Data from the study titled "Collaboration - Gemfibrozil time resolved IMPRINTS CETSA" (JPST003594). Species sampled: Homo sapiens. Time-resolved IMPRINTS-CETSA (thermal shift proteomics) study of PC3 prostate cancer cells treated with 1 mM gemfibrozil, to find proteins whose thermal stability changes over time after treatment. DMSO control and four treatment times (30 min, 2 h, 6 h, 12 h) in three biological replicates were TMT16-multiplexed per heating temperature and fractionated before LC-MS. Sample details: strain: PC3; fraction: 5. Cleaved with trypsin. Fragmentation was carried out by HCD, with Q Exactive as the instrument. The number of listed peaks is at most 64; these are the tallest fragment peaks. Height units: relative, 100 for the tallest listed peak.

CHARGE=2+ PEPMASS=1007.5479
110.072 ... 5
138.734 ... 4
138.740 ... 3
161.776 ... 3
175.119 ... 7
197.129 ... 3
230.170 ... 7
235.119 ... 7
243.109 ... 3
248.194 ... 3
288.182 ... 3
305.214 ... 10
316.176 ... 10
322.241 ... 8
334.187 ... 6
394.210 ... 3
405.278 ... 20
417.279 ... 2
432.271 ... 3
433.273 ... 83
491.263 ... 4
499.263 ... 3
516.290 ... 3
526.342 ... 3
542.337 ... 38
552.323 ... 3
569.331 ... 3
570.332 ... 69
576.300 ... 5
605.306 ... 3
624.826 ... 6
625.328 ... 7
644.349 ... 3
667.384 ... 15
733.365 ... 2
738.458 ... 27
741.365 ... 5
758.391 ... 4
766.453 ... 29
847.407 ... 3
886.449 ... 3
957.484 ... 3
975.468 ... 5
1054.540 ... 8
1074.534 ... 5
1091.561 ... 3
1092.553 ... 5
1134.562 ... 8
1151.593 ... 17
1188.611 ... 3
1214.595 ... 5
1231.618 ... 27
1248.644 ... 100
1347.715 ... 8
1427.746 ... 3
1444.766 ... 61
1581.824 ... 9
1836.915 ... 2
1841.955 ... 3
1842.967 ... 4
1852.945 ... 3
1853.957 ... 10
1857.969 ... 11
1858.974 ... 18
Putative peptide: [TMTpro]-QHPVPPPAQNQNQVR
Chance of being right: 99%
Other candidates: none
Modified residues: a TMTpro tag on the N-terminus
Formula: C81[13C]7H141N27[15N]2O25
Precursor error: -0.8 ppm
Cleavages seen: 12 of 14
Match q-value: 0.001
From protein: Zyxin (ZYX, Q15942)
Residues: 329-343
Order not shown by the fragments: N12-V14
Matched peaks: y1 +R 175.119, y4 +NQV 516.290, y5 +Q 644.349, y6 +N 758.391, y7 +Q 886.449, y8 +A 957.484, y9 +P 1054.540, y10 +P 1151.593, y10++ 576.300, y11 +P 1248.644, y11++ 624.826, y12 +V 1347.715, y13 +P 1444.766, y14 +H 1581.824, b1 +[TMTpro]-Q 433.273, b2 +H 570.332, b3 +P 667.384, b4 +V 766.453, y4-NH3 499.263, y6-NH3 741.365, y10-NH3 1134.562, y11-NH3 1231.618, y13-NH3 1427.746, b2-H2O 552.323, a1 405.278, a2 542.337, a4 738.458, int(PV) 197.129, int(HP) 235.119, int(QN) 243.109, int(HPV) 334.187, int(PPAQ) 394.210, int(PPPAQ) 491.263, int(PPPAQN) 605.306, imm(H) 110.072, intact tag 305.214, y11++ 13C 625.328